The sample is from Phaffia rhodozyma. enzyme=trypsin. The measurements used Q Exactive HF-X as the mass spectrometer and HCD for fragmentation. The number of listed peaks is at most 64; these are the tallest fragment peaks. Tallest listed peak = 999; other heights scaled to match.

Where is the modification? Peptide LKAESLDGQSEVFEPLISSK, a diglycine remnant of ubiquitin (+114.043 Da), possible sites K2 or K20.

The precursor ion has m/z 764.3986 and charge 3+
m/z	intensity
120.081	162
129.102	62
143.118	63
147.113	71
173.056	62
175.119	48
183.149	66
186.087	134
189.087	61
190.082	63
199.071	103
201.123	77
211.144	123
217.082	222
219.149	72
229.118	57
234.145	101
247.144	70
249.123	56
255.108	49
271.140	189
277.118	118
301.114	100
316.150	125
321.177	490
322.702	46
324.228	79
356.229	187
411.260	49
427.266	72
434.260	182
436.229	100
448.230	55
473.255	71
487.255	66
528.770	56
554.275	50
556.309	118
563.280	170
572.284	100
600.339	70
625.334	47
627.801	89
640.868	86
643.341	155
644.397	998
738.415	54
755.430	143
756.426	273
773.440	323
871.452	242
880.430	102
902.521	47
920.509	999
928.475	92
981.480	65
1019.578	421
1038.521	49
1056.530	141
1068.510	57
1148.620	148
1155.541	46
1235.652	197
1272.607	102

Position of the modification: K2. Written out: LK(gg)AESLDGQSEVFEPLISSK. Ion(s) y3+ at 321.177, y6+ at 644.397 and y8+ at 920.509: match for K2, no match for K20.

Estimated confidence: 0.99
Peak annotations: {"920.509": "y8+", "644.397": "y6+", "321.177": "y3+", "1019.578": "y9+", "773.440": "y7+", "756.426": "b6+", "871.452": "b7+", "217.082": "internal ES", "1235.652": "y11+", "356.229": "b2+", "434.260": "y4+", "563.280": "b10-H2O++", "120.081": "immonium F", "643.341": "b5+", "1148.620": "y10+", "755.430": "y7-H2O+", "1056.530": "b9+", "186.087": "internal GQ", "316.150": "internal SLD", "211.144": "internal PL", "277.118": "internal FE", "556.309": "b4+", "199.071": "internal ES-H2O", "1272.607": "b11+", "234.145": "y2+", "301.114": "internal DGQ", "436.229": "b7++", "572.284": "b10++", "928.475": "b8+", "627.801": "b11-H2O++", "324.228": "internal PLI", "201.123": "internal SL", "427.266": "b3+", "219.149": "internal VF-CO", "147.113": "y1+", "247.144": "internal VF", "487.255": "internal FEPL", "183.149": "internal PL-CO", "129.102": "y1-H2O+", "173.056": "internal DG", "189.087": "internal ES-CO", "229.118": "internal LD", "249.123": "internal FE-CO", "528.770": "b9++", "738.415": "b6-H2O+", "411.260": "internal PLIS", "1038.521": "b9-H2O+", "625.334": "b5-H2O+", "322.702": "y6++"}